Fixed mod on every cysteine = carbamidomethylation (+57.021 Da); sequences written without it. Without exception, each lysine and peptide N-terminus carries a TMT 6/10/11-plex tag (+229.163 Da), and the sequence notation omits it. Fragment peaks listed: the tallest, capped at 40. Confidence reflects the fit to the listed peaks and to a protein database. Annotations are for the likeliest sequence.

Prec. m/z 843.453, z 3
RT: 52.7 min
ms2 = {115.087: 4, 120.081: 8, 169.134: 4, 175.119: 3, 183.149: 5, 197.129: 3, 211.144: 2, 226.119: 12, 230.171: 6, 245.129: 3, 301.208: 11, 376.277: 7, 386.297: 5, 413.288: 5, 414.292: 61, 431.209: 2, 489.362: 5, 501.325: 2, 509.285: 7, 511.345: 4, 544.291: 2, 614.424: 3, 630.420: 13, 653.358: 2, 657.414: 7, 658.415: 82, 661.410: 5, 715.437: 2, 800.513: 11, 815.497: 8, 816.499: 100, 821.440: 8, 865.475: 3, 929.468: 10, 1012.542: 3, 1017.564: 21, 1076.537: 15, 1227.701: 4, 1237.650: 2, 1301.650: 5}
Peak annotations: 376.277 -> y1 +K, 489.362 -> y2 +I, 661.410 -> y4 +GD, 821.440 -> y5 +C, 1017.564 -> y7 +PV, 509.285 -> y7++, 1227.701 -> y9 +PL, 653.358 -> b3 +LM[Oxidation]Y, 929.468 -> b5 +FE, 1076.537 -> b6 +F, 1301.650 -> b8 +PQ, 1012.542 -> b6-CH4SO, 1237.650 -> b8-CH4SO, 120.081 -> F immonium, 230.171 -> intact tag
Peptide: LM[Oxidation]YFEFPQPLPVCGDIK
Assignment confidence: confident, 99%
Also possible: nothing close
Mods: oxidation on M2; Chemical formula: C113[13C]8H184N22[15N]2O30S2; Matched intensity: 23%; Source protein: Phosphatidylinositol 3,4,5-trisphosphate 3-phosphatase and dual-specificity protein phosphatase PTEN (Pten, O54857); Location: 238-254; Order not shown by the fragments: L1-Y3, F4-E5, P7-Q8, P9-L10, P11-V12, G14-D15

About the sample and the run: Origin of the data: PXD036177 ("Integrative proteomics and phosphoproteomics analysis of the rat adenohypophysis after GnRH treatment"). This sample is of Rattus norvegicus origin. Conditions of this sample: material: adenohypophysis; multiplexed conditions: negative control and GnRH (gonadorelin) treated. Enzyme: trypsin. MS/MS on Q Exactive HF, fragmentation by HCD.